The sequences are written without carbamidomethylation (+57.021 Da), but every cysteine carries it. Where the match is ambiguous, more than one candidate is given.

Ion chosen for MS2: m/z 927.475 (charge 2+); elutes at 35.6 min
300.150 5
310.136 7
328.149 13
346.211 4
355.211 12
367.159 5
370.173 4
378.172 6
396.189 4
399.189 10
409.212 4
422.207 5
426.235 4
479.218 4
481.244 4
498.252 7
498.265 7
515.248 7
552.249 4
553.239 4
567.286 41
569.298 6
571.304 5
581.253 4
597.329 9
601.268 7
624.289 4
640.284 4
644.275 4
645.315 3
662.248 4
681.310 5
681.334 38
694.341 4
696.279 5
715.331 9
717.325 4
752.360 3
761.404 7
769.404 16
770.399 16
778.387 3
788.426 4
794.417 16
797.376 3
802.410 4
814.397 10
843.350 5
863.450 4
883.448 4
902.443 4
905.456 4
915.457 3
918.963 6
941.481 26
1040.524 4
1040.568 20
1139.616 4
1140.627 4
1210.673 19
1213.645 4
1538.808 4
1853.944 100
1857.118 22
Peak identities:
355.211 y3 +HAK
567.286 y5 +PD
681.334 y6 +N
794.417 y7 +L
941.481 y8 +F
1040.568 y9 +V
1139.616 y10 +V
1210.673 y11 +A
769.404 y14^2 +PTE
863.450 y16^2 +ST
515.248 b6
715.331 b8 +EA
814.397 b9 +V
597.329 y11-NH3^2
883.448 y17-NH3^2
396.189 b5-H2O
918.963 precursor-NH3^2
1853.944 precursor
328.149 PTE internal
346.211 VVF internal
399.189 PTEA internal
1140.627 y10 M+1
Best match: AGSTPTEAVVFLNPDHAK, probability 0.99
Modified residues: none
Molecular formula: C82H128N22O27
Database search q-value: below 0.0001
From protein: Low-specificity L-threonine aldolase (CCNA_03190, A0A0H3CBP0)
Protein positions: 209-226
Organism: Caulobacter vibrioides

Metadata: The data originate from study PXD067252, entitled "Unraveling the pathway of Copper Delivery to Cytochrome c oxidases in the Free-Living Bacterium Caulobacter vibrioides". The sample was sourced from Caulobacter vibrioides NA1000. Experimental condition: strain: NA1000; material: whole cells. Enzyme: trypsin. The experiment used timsTOF Pro as its mass spectrometer.